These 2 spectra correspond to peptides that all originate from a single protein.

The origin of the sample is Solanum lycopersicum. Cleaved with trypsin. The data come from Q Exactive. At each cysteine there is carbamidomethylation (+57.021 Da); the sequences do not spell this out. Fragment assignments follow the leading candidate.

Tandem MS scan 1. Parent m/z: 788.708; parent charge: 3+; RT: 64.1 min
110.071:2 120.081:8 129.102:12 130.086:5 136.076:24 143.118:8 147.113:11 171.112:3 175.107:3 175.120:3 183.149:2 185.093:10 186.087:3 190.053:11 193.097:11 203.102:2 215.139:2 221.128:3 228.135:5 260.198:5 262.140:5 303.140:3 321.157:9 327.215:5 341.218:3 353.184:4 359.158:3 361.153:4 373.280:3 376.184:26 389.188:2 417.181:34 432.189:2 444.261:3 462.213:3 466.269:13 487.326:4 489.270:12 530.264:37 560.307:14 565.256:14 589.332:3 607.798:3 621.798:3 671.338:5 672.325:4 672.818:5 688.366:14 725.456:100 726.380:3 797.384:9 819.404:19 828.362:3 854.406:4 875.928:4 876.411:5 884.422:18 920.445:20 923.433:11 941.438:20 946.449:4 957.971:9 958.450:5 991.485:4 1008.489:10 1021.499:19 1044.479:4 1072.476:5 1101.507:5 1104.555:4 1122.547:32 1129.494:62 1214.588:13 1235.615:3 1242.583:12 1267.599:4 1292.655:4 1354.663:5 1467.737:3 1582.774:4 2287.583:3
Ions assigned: 147.11 -> y1 +K, 262.14 -> y2 +D, 376.18 -> y3 +N, 489.27 -> y4 +I, 560.31 -> y5 +A, 688.37 -> y6 +Q, 819.40 -> y7 +M, 920.45 -> y8 +T, 1021.50 -> y9 +T, 1122.55 -> y10 +T, 1235.62 -> y11 +I, 1292.66 -> y12 +G, 171.11 -> b2 +LG, 327.22 -> b3 +R, 797.38 -> b7, 854.41 -> b8 +G, 941.44 -> b9 +S, 1072.48 -> b10 +M, 1129.49 -> b11 +G, 565.26 -> b11++, 1242.58 -> b12 +I, 621.80 -> b12++, 672.33 -> b13++ +T, 129.10 -> y1-H2O, 130.09 -> y1-NH3, 359.16 -> y3-NH3, 671.34 -> y6-NH3, 1104.56 -> y10-H2O, 923.43 -> b9-H2O, 462.21 -> b9-H2O++, 143.12 -> a2, 1044.48 -> a10, 1101.51 -> a11, 1214.59 -> a12, 175.11 -> internal TT-CO, 185.09 -> internal TT-H2O, 203.10 -> internal TT, 215.14 -> internal IT, 228.14 -> internal IN, 361.15 -> internal TMQ, 389.19 -> internal SMGI, 432.19 -> internal TMQA
Top hit: LGRPEEDGSMGITTTMQAINDK
ID confidence: 0.99

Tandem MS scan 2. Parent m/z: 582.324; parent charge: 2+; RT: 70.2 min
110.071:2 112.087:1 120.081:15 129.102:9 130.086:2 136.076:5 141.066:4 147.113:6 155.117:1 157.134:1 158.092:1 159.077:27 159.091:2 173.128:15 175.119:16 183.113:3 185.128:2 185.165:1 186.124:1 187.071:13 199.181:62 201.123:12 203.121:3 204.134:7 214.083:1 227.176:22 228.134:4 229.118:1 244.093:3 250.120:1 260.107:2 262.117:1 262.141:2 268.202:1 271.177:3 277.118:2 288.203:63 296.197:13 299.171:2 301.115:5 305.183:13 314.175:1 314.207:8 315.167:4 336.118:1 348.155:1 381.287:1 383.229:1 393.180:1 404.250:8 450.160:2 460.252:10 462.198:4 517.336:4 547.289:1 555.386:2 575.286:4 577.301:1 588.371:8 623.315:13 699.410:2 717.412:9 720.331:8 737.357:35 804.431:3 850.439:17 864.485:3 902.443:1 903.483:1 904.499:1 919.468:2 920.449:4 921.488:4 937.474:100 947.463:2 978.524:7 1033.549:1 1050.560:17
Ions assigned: 175.12 -> y1 +R, 288.20 -> y2 +L, 460.25 -> y4 +GD, 623.32 -> y5 +Y, 737.36 -> y6 +N, 850.44 -> y7 +L, 937.47 -> y8 +S, 1050.56 -> y9 +L, 227.18 -> b2 +IL, 314.21 -> b3 +S, 158.09 -> y1-NH3, 271.18 -> y2-NH3, 720.33 -> y6-NH3, 919.47 -> y8-H2O, 920.45 -> y8-NH3, 296.20 -> b3-H2O, 199.18 -> a2, 173.13 -> internal LS-CO, 183.11 -> internal LS-H2O, 201.12 -> internal LS, 228.13 -> internal LN, 229.12 -> internal DL, 315.17 -> internal SLN, 336.12 -> internal YGD, 450.16 -> internal NYGD, 112.09 -> immonium R-NH3, 136.08 -> immonium Y
Top hit: ILSLNYGDLR
ID confidence: 0.99

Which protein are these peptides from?
NTF2 domain-containing protein (A0A3Q7H2F5).

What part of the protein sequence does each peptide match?
LGRPEEDGSMGITTTMQAINDK (240-261), ILSLNYGDLR (262-271).

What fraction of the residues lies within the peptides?
The protein has 696 residues and they cover 32 of them (5%).